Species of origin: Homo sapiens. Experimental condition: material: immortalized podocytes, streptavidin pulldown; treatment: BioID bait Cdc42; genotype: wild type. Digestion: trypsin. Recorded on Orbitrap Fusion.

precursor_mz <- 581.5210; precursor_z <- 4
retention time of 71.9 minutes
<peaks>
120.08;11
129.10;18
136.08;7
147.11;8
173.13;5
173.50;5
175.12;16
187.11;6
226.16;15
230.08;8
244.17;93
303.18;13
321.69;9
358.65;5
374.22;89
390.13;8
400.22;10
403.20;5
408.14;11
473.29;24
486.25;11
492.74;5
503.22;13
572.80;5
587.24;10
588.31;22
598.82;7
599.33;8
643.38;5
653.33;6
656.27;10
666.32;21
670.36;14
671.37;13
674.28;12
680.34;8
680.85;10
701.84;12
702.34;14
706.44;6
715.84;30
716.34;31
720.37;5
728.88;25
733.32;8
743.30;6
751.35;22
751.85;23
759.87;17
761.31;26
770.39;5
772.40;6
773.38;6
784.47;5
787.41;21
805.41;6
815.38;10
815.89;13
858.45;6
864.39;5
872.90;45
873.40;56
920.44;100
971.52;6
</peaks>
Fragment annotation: none
Putative IDs: unknown
Measured neutral mass: 2322.055 Da